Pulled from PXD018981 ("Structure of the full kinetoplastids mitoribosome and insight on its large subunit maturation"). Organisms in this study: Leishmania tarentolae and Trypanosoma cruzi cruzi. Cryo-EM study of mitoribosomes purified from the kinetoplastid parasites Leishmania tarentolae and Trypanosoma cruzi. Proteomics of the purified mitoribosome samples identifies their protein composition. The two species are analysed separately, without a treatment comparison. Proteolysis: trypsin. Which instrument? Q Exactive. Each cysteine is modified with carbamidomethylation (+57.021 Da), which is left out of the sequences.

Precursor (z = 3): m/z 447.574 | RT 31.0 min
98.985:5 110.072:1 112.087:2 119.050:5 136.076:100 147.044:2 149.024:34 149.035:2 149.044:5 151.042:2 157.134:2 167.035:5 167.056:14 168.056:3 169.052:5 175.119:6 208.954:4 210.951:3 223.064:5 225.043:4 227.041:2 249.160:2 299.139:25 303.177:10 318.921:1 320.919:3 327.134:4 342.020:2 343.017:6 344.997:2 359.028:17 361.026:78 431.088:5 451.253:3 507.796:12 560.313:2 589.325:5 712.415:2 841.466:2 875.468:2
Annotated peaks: 175.119 [y1]; 303.177 [y2]; 560.313 [y4]; 451.253 [y7^2+]; 507.796 [y8^2+]; 589.325 [y9^2+]; 327.134 [b2]; 299.139 [a2]; 112.087 [imm R-17]; 136.076 [imm Y]
Sequences that fit:
1) YYLANRKEQR, probability 99%
Formula: C59H93N19O17; Theoretical neutral mass: 1339.6997 Da; Explained intensity: 43%; Cleavages seen: 6 of 9; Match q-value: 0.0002; Protein match: Uncharacterized protein (LtaPh_2809900, A0A640KKK0); Protein positions: 149-158; Order not shown by the fragments: A4-R6, K7-E8